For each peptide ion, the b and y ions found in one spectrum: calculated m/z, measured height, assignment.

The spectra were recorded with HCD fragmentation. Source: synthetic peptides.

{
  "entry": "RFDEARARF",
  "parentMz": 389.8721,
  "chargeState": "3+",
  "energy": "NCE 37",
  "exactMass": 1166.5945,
  "productMz": [166.086, 275.166, 304.177, 310.685, 322.187, 375.206, 388.196, 393.224, 419.204, 423.714, 432.720, 506.254, 548.246, 619.283],
  "intensity": [7, 1, 17, 39, 5, 19, 8, 28, 100, 7, 39, 13, 33, 7],
  "ion": ["y1", "y4++", "b2", "y5++", "y2", "y6++", "b6++", "y3", "b3", "b7++", "y7++", "y8++", "b4", "b5"]
}

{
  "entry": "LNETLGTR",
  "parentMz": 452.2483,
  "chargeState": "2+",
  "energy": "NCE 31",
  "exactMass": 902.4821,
  "productMz": [175.119, 223.640, 228.134, 276.167, 333.188, 357.177, 446.272, 458.225, 547.320, 676.362, 790.405],
  "intensity": [14, 1, 41, 4, 57, 6, 69, 2, 73, 100, 70],
  "ion": ["y1", "y4++", "b2", "y2", "y3", "b3", "y4", "b4", "y5", "y6", "y7"]
}

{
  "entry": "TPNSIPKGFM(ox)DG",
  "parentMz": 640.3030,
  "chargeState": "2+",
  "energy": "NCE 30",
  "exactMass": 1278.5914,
  "productMz": [191.066, 199.108, 313.151, 338.102, 384.173, 400.183, 513.267, 542.192, 545.273, 589.779, 602.787, 670.286, 767.339, 880.423, 942.504, 967.455, 1081.498, 1089.540],
  "intensity": [6, 18, 4, 7, 1, 18, 23, 3, 3, 33, 4, 4, 100, 11, 3, 13, 15, 1],
  "ion": ["y2", "b2", "b3", "y3", "y7++", "b4", "b5", "y5", "b10++", "y11++", "b11++", "y6", "y7", "y8", "b9", "y9", "y10", "b10"]
}

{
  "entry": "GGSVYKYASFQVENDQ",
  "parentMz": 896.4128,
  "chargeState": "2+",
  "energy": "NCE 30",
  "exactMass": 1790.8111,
  "productMz": [147.076, 202.082, 262.103, 301.151, 376.146, 464.214, 505.189, 530.759, 592.309, 594.788, 604.257, 644.322, 732.316, 755.372, 823.378, 826.409, 879.384, 913.441, 1060.510, 1188.568, 1287.637, 1328.612, 1416.679, 1491.675, 1530.722, 1645.749],
  "intensity": [97, 25, 100, 22, 58, 24, 34, 5, 20, 17, 26, 11, 10, 54, 8, 76, 8, 42, 42, 59, 40, 12, 22, 8, 6, 7],
  "ion": ["y1", "b3", "y2", "b4", "y3", "b5", "y4", "b10++", "b6", "b11++", "y5", "b12++", "y6", "b7", "b15++", "b8", "y7", "b9", "b10", "b11", "b12", "y11", "b13", "y12", "b14", "b15"]
}

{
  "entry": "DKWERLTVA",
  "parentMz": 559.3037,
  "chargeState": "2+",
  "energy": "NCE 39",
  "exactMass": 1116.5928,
  "productMz": [189.123, 244.129, 358.180, 414.722, 430.208, 465.246, 501.790, 559.356, 688.399, 715.352, 828.436, 874.478, 929.484],
  "intensity": [9, 16, 6, 1, 7, 7, 2, 15, 36, 7, 3, 100, 7],
  "ion": ["y2", "b2", "b5++", "b6++", "b3", "b7++", "y8++", "y5", "y6", "b5", "b6", "y7", "b7"]
}

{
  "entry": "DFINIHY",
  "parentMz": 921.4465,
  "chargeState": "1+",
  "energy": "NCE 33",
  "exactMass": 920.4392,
  "productMz": [263.103, 319.140, 376.187, 432.224, 490.230, 546.267, 603.314, 659.351, 740.373, 806.420],
  "intensity": [41, 100, 36, 11, 45, 11, 15, 4, 14, 2],
  "ion": ["b2", "y2", "b3", "y3", "b4", "y4", "b5", "y5", "b6", "y6"]
}